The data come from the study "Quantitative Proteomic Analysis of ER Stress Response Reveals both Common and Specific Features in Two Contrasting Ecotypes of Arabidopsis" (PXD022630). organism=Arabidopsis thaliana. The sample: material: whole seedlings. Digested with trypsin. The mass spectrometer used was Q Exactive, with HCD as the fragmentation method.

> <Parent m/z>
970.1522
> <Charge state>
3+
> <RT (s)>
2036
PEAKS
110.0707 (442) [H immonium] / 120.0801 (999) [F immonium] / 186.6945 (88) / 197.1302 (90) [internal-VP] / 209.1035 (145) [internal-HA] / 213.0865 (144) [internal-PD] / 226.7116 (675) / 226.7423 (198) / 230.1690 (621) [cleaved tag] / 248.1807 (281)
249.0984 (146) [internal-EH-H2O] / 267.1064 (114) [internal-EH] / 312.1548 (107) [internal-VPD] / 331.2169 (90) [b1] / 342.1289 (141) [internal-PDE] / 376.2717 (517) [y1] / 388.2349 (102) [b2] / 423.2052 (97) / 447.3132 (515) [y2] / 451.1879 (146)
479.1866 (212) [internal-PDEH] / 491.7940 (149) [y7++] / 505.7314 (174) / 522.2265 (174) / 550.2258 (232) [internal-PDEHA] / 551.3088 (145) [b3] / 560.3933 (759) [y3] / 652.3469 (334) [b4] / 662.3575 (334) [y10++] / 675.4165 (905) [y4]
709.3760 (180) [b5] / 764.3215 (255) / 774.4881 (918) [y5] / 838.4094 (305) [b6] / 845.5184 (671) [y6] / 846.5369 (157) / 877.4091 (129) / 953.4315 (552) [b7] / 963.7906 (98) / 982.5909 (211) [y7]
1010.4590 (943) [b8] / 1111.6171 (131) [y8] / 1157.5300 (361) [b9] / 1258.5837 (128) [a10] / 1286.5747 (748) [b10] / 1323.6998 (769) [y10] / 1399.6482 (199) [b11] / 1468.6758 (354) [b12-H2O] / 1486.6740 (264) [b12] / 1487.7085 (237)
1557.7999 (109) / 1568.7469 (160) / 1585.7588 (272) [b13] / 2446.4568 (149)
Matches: {"(tmt)-TGYTGEDGFEISVPDEHAVDLAK(tmt)": "99%"}
Modified residues: a TMT 6/10/11-plex tag on the N-terminus and a TMT 6/10/11-plex tag on K23 | Bond coverage: 21 of 22 | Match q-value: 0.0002 | Measured neutral mass: 2907.435 Da